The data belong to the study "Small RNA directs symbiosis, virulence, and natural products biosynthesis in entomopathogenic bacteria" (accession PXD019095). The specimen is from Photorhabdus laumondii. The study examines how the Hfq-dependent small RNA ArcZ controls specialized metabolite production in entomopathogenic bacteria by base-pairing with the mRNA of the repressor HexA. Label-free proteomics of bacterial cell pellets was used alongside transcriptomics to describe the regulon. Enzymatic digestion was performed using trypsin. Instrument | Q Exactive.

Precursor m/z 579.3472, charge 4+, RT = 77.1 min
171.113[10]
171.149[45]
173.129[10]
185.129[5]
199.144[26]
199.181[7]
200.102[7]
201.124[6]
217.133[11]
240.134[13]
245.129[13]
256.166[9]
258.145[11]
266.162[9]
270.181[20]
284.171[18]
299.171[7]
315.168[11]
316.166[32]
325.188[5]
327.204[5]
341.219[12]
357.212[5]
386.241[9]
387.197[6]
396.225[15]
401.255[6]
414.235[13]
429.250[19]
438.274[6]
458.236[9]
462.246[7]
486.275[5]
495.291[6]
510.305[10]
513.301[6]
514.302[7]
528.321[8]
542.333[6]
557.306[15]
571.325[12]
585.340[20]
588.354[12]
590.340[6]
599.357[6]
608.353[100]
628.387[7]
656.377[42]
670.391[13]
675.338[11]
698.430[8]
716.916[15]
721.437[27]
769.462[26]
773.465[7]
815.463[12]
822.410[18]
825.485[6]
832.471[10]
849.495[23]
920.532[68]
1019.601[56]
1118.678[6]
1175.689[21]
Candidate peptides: {"VVAAPFAIIGSIGVVAQIPNIHK": "99%"}
Modified residues: none | Molecular formula: C109H180N28O27 | Monoisotopic mass: 2313.3573 Da | Error: +1.0 ppm | Intensity explained: 81% | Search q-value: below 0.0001 | Organism: Photorhabdus laumondii | Precursor neutral mass: 2313.360 Da | Residues the ladder does not order: G10-I12, P19-I21, H22-K23
Ion assignments:
y2 +HK	284.171
y5 +PNI	608.353
y6 +I	721.437
y7 +Q	849.495
y8 +A	920.532
y9 +V	1019.601
y9^2	510.305
y10 +V	1118.678
y11 +G	1175.689
y11^2	588.354
y14^2 +GSI	716.916
y15^2 +I	773.465
b2 +VV	199.144
b3 +A	270.181
b4 +A	341.219
b5 +P	438.274
b6 +F	585.340
b7 +A	656.377
b8 +I	769.462
y2-18	266.162
y7-17	832.471
a2	171.149
a7	628.387
int VA	171.113
int SI-28	173.129
int AI	185.129
int AQ	200.102
int SI	201.124
int PF-28	217.133
int AAP	240.134
int PF	245.129
int GVV	256.166
int IGS	258.145
int VAQ	299.171
int GSIG	315.168
int APF	316.166
int IPN	325.188
int GVVA	327.204
int SIGV	357.212
int AAPF	387.197
int PFAI	429.250
int PNIH	462.246
int PFAII	542.333
int PFAIIG	599.357